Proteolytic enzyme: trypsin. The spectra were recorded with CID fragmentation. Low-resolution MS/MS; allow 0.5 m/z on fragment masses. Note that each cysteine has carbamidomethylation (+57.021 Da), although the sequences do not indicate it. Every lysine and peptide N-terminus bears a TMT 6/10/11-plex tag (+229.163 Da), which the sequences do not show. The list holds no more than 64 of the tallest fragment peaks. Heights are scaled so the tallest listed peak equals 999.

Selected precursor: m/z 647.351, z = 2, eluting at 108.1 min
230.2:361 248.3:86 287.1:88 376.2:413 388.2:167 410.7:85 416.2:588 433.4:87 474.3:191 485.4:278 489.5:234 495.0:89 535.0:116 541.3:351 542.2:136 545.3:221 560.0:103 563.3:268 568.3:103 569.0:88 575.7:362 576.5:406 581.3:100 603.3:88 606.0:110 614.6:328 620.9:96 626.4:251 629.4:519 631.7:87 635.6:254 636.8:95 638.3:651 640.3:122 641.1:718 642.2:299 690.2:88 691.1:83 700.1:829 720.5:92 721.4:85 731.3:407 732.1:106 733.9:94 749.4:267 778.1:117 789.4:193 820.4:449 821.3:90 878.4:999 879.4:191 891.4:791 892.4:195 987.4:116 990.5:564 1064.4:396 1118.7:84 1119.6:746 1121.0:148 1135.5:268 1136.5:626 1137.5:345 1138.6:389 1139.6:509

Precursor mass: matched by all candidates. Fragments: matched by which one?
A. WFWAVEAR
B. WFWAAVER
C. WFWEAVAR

Option B. Matched fragment ions of the b and y series: 9 for A, 11 for B and 7 for C.

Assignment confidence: high
Peak annotations: 474.3 -> y4, 731.3 -> y6, 878.4 -> y7, 416.2 -> b1, 563.3 -> b2, 749.4 -> b3, 820.4 -> b4, 891.4 -> b5, 990.5 -> b6, 1119.6 -> b7, 287.1 -> y2-NH3, 388.2 -> a1, 545.3 -> y5 or b2-H2O, 638.3 -> precursor-H2O(2+), 821.3 -> b4 M+1, 879.4 -> y7 M+1, 892.4 -> b5 M+1